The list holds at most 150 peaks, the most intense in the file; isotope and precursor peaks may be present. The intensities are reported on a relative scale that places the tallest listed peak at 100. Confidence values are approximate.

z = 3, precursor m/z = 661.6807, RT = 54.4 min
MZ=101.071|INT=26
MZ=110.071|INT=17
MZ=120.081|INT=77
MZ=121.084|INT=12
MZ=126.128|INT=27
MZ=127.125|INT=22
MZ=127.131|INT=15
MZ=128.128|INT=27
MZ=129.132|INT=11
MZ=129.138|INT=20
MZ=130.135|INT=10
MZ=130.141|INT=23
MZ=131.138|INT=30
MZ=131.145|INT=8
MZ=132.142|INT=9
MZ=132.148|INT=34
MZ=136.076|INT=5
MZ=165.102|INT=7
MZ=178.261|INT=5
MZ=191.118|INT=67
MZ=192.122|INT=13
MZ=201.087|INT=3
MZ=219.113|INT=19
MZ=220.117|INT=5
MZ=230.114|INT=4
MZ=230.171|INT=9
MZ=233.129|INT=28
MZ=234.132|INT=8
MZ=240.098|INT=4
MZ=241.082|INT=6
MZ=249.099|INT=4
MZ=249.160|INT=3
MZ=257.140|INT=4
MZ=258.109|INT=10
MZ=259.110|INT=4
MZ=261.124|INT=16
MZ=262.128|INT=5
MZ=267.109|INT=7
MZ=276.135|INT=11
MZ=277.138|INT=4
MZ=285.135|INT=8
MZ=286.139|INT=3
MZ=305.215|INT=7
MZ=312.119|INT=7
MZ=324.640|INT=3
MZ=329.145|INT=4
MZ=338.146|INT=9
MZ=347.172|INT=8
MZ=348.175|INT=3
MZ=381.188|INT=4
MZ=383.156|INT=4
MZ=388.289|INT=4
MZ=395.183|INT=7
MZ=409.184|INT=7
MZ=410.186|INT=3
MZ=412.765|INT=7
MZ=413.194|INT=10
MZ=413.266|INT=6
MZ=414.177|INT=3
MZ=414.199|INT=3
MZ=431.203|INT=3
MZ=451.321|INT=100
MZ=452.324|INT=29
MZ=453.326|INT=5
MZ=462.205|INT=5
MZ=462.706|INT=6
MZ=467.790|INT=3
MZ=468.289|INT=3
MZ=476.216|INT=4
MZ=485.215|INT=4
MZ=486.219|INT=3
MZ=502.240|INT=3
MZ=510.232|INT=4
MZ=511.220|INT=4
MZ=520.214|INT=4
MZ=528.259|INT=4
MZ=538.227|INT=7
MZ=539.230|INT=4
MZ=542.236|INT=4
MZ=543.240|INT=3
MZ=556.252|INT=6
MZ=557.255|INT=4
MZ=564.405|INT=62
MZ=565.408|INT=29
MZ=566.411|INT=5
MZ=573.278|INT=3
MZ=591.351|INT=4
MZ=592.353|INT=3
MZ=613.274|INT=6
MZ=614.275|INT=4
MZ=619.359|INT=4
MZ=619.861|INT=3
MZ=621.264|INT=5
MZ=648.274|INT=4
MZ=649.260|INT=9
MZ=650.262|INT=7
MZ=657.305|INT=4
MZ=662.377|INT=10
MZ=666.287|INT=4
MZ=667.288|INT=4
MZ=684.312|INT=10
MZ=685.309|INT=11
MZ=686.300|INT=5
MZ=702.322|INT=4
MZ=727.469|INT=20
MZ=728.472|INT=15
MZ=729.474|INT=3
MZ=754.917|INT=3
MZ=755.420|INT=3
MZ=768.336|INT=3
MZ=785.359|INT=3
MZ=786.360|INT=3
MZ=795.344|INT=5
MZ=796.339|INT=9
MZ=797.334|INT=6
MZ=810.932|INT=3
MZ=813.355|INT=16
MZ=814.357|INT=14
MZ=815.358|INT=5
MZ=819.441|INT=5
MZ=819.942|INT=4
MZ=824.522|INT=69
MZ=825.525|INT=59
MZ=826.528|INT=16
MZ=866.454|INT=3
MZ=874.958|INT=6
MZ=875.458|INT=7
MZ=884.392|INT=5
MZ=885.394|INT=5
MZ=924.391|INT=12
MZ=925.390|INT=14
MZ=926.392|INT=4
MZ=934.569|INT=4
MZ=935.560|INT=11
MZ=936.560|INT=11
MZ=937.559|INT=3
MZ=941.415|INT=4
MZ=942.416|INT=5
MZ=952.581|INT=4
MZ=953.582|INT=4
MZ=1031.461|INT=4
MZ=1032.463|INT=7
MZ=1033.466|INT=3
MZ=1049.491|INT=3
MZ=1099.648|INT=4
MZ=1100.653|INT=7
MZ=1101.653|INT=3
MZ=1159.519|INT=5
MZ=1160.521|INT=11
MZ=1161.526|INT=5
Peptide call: AFQEAAEHFQPYIK(+304.21) (prob. 99%)
Formula: C87[13C]7H136N20[15N]2O25
Mass error: -1.0 ppm
Cleavages seen: 9 of 13
Species: Mus musculus
Observed mass: 1982.020 Da
Matched peaks:
- y_1, 451.321
- y_2, 564.405
- y_3, 727.469
- y_4, 824.522
- y_4²⁺, 412.765
- y_5, 952.581
- y_6, 1099.648
- b_2, 219.113
- b_3, 347.172
- b_4, 476.216
- b_8, 884.392
- b_9, 1031.461
- b_10, 1159.519
- y_5-NH3, 935.560
- a_2, 191.118
- internal EA, 201.087
- internal QE-CO, 230.114
- internal PY-CO, 233.129
- internal QE-H2O, 240.098
- internal EH-H2O, 249.099
- internal HF-CO, 257.140
- internal QE, 258.109
- internal PY, 261.124
- internal EH, 267.109
- internal FQ, 276.135
- internal HF, 285.135
- internal QEA, 329.145
- internal AEH, 338.146
- internal AAEH, 409.184
- internal HFQ, 413.194
- internal EHF, 414.177
- internal AEHF, 485.215
- internal EHFQ, 542.236
- imm Q, 101.071
- imm H, 110.071
- imm F, 120.081
- imm Y, 136.076
- intact tag, 305.215
- reporter, 126.128
- reporter, 127.125
- reporter, 127.131
- reporter, 128.128
- reporter, 129.132
- reporter, 129.138
- reporter, 130.135
- reporter, 130.141
- reporter, 131.138
- reporter, 131.145
- reporter, 132.142
- reporter, 132.148
- imm F isotope, 121.084
- a_2 isotope, 192.122
- b_2 isotope, 220.117
- internal PY-CO isotope, 234.132
- internal QE isotope, 259.110
- internal PY isotope, 262.128
- internal FQ isotope, 277.138
- internal HF isotope, 286.139
- b_3 isotope, 348.175
- internal AAEH isotope, 410.186
- y_4²⁺ isotope, 413.266
- internal HFQ isotope, 414.199
- y_1 isotope, 452.324
- y_1 2nd isotope, 453.326
- internal AEHF isotope, 486.219
- internal EHFQ isotope, 543.240
- y_2 isotope, 565.408
- y_2 2nd isotope, 566.411
- y_3 isotope, 728.472
- y_3 2nd isotope, 729.474
- y_4 isotope, 825.525
- y_4 2nd isotope, 826.528
- b_8 isotope, 885.394
- y_5-NH3 isotope, 936.560
- y_5-NH3 2nd isotope, 937.559
- y_5 isotope, 953.582

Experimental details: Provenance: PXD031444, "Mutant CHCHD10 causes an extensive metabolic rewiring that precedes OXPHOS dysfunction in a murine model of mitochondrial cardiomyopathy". Origin (species): Mus musculus. Experimental condition: material: heart. The protease here was trypsin. How were the spectra acquired? On Orbitrap Fusion Lumos, using HCD.